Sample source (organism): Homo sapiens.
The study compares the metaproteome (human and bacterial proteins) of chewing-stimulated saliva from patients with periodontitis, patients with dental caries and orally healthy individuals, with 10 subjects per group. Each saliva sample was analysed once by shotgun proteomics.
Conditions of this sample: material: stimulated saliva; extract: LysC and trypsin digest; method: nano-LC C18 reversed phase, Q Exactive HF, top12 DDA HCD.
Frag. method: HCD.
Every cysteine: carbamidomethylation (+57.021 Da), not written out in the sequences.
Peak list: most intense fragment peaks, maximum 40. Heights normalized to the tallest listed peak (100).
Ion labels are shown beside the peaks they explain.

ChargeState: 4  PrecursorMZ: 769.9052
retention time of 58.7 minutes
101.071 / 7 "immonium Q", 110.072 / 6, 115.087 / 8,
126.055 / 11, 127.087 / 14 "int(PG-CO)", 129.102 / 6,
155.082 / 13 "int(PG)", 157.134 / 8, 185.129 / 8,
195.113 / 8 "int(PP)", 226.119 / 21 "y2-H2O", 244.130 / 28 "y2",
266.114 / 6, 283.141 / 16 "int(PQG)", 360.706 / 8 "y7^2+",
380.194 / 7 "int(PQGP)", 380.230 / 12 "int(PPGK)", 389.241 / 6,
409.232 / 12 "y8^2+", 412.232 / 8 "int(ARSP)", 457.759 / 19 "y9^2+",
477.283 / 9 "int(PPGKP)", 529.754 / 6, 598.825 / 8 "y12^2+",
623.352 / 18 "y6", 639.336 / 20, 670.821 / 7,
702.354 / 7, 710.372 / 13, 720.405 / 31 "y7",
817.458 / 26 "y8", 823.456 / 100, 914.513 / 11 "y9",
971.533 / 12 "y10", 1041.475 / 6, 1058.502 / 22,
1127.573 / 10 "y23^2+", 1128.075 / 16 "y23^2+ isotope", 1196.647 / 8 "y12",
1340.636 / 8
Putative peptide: [Acetyl]-SARSPPGKPQGPPPQGGNQPQGPPPPPGKPQ
Estimated confidence: highly likely, 90%
Mods: acetylation on the N-terminus | Theoretical neutral mass: 3075.5639 Da | Precursor error: +9.0 ppm | Backbone bonds with an ion: 8 of 30 | Source protein: Basic salivary proline-rich protein 2 (PRB2, P02812) | Position in protein: 234-264 | Precursor neutral mass: 3075.592 Da | Order not shown by the fragments: S1-K8, P9-Q19, P20-Q21, P26-K29, P30-Q31